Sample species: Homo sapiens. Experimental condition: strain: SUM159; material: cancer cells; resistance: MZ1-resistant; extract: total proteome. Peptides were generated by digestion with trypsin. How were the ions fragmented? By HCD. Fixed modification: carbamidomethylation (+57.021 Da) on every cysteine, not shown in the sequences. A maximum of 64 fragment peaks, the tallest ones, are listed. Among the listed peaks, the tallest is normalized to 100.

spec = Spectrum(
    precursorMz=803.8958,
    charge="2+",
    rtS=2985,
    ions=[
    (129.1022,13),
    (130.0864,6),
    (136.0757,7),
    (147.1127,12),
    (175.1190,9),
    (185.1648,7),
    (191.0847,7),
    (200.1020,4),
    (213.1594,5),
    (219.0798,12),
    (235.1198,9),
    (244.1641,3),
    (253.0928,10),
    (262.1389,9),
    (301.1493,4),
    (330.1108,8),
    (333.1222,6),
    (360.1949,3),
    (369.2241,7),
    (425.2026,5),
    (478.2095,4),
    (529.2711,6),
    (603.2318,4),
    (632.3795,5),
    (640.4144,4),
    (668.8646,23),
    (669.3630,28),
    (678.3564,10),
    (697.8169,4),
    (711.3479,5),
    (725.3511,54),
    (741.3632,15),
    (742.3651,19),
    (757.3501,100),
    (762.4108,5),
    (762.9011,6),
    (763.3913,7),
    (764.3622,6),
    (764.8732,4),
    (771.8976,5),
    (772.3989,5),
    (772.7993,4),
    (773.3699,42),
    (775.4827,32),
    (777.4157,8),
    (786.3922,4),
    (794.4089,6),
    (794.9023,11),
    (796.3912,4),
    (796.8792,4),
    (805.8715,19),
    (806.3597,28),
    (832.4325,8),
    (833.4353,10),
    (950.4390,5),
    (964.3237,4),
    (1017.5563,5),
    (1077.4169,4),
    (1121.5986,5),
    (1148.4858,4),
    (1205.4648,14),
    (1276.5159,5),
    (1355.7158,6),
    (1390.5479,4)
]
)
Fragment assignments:
m/z 129.1022: y1-18
m/z 130.0864: y1-17
m/z 136.0757: immonium Y
m/z 147.1127: y1
m/z 185.1648: a2
m/z 213.1594: b2
m/z 262.1389: y2
m/z 360.1949: b3
m/z 425.2026: y3
m/z 697.8169: y11^2+
m/z 762.4108: b7-64
m/z 771.8976: parent-64^2+
m/z 772.3989: parent-64^2+ 13C
Proposed sequence: VLM[+15.9949]VETHNEIYDK
How sure: high, 90%
Next best: none found
Calculated mass: 1605.7709 Da
Backbone bonds with an ion: 5 of 12
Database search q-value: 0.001
Organism: Homo sapiens